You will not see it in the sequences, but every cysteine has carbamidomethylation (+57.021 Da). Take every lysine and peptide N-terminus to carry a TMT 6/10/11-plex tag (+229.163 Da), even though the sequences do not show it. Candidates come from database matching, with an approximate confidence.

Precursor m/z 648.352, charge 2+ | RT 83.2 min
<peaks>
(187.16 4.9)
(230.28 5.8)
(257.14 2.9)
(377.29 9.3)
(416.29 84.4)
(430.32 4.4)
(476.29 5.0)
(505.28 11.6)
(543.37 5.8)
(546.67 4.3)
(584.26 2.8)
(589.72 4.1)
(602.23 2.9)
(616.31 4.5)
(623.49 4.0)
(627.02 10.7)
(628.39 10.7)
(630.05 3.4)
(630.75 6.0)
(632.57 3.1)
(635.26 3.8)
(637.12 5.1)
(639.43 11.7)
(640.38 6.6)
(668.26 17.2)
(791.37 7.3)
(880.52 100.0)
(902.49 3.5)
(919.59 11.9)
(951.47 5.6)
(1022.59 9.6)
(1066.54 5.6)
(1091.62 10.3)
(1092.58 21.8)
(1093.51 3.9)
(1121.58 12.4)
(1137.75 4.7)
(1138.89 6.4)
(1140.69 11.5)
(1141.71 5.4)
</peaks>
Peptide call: FQYPDAAVR 99%
Modifications: only the fixed ones
Elemental formula: C57[13C]4H91N14[15N]O16
Monoisotopic mass: 1294.6873 Da
Bonds covered: 7 of 8
Species: Paratrimastix pyriformis
Observed mass: 1294.689 Da
Cleavage: one end was not made by the enzyme
Labelled peaks: b1 377.29; y4 416.29; b2 505.28; y6 628.39; prec-18^2+ 639.43; b3 668.26; y7 791.37; b5 880.52; y8-17 902.49; y8 919.59; b6 951.47; b7 1022.59; b8 1121.58

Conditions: Origin (species): Paratrimastix pyriformis. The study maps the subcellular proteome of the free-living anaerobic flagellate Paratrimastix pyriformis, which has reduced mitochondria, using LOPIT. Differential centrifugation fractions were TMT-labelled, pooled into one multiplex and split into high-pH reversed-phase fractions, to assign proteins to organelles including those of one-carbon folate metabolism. The sample: material: cells; tmt channels: differential centrifugation subcellular fractions (LOPIT). The protease used was trypsin. Instrument: Orbitrap Fusion (fragmentation by CID). MS2 resolution: low (0.5 m/z tolerance).